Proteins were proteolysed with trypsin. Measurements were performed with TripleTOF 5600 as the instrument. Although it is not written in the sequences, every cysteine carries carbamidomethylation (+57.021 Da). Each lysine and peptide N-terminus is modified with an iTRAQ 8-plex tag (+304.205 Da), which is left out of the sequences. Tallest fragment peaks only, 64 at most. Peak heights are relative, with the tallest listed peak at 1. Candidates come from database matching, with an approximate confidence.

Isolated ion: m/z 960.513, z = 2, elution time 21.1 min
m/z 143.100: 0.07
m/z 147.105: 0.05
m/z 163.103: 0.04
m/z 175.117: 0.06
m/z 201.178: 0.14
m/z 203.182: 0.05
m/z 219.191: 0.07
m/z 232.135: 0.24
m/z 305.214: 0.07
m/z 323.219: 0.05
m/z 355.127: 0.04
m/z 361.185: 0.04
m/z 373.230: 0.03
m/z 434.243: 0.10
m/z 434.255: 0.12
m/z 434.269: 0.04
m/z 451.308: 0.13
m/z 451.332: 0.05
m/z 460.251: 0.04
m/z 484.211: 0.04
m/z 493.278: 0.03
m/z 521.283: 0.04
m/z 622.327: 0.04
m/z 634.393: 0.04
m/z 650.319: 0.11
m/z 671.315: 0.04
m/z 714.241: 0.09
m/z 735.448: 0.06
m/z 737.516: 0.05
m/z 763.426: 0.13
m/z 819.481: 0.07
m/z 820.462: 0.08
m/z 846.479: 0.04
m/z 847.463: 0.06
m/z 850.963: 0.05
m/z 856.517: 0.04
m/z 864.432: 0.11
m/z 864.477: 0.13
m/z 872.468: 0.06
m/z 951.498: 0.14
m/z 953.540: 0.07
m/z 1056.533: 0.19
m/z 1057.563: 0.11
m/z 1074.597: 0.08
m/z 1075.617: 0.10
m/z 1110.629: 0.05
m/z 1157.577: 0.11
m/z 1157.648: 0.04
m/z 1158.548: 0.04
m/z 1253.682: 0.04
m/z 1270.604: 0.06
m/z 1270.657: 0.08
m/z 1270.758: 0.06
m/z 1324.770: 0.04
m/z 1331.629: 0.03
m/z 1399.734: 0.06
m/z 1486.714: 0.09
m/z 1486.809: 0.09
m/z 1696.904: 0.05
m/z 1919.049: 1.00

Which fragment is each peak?
1056.533: y10 | 951.498: prec-H2O++ | 763.426: b4 | 864.477: b5 | 434.255: b1 | 650.319: b3 | 1157.577: y11 | 1270.657: y12 | 305.214: whole tag | 175.117: y1 | 872.468: y8 | 1399.734: y13 | 622.327: a3 | 484.211: int. PSNAN | 521.283: b2 | 460.251: y4

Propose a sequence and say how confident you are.
ESELTPSNANILDGR, 99%

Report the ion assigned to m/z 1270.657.
What appears at m/z 1270.657 is y12, namely the last 12 residues (LTPSNANILDGR), charge 1+.

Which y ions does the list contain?
y1, y4, y8, y10, y11, y12 and y13.

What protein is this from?
peptidylprolyl isomerase (Ahy_B05g075808, A0A444Z235), residues 479 to 493; it is shared, with other genes numbering 1.